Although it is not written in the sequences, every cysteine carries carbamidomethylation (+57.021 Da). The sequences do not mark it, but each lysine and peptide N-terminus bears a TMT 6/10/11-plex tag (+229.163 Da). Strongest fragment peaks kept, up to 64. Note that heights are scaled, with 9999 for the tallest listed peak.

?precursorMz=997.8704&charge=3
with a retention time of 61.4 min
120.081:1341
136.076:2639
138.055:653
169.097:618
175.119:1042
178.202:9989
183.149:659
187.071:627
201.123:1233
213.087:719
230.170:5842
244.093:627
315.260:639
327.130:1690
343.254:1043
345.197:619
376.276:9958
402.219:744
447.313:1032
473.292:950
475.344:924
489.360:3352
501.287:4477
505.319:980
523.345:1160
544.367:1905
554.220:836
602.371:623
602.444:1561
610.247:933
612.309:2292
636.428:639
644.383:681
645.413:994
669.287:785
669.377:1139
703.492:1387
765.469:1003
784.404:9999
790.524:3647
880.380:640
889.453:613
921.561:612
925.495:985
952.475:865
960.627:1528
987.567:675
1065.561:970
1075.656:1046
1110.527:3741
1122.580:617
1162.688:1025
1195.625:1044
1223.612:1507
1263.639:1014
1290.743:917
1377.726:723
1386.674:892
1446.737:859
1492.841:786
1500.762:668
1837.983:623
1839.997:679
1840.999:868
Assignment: DGVPADPDNIYLTTGASDGISTILK
Chance of being right: 0.99
Other candidates: none in contention
PTMs: only the fixed ones; Calculated monoisotopic mass: 2990.5854 Da; Error: +1.3 ppm; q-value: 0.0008; From protein: Alanine aminotransferase 2 (Gpt2, Q8BGT5); Position in protein: 171-195; Protein's organism: Mus musculus; Measured neutral mass: 2990.589 Da; Residues whose order the peaks leave open: P4-A5, P7-N9, G15-A16, G19-I20
Assigned peaks: y1 (376.276), y2 (489.360), y3 (602.444), y4 (703.492), y5 (790.524), y7 (960.627), y8 (1075.656), y9 (1162.688), y11 (1290.743), y13 (1492.841), b1 (345.197), b2 (402.219), b3 (501.287), b5 (669.377), b6 (784.404), b9 (1110.527), b10 (1223.612), b11 (1386.674), a3 (473.292), int PA (169.097), int AD (187.071), int IS (201.123), int DP (213.087), int PDN (327.130), int PADPDN (610.247), imm(Y) (136.076), whole tag (230.170)

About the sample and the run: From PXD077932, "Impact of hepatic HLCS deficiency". The sample under study is from Mus musculus. The protease here was trypsin. Recorded with HCD fragmentation (instrument: Orbitrap Fusion Lumos).